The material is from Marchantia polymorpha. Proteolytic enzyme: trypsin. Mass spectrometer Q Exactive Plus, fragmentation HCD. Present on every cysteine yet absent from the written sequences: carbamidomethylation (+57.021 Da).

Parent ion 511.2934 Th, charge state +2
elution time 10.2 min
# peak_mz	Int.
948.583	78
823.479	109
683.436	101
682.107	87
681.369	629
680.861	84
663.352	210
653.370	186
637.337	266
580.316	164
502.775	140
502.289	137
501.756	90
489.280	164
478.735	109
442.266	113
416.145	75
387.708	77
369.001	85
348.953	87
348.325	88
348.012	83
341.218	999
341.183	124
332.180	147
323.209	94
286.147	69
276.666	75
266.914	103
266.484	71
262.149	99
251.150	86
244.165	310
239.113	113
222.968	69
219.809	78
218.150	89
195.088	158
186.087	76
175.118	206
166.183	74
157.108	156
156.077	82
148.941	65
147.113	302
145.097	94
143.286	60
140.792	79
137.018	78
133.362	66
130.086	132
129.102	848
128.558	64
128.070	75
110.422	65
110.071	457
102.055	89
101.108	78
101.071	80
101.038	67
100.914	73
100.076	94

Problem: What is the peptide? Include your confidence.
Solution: RTPPQTPPK
ID confidence: confident, 98%

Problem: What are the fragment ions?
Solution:
- y1, 147.11
- y2, 244.17
- y3, 341.22
- y4, 442.27
- b5, 580.32
- b6, 681.37
- b6++, 341.18
- y1-H2O, 129.10
- y1-NH3, 130.09
- y3-H2O, 323.21
- b6-H2O, 663.35
- b6-H2O++, 332.18
- a6, 653.37
- precursor-H2O++, 502.29
- precursor-NH3++, 502.78
- imm. Q, 101.07
- imm. K, 101.11

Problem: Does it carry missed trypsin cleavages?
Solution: 1, on the C-terminal side of R1.

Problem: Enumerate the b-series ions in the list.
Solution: b5 and b6.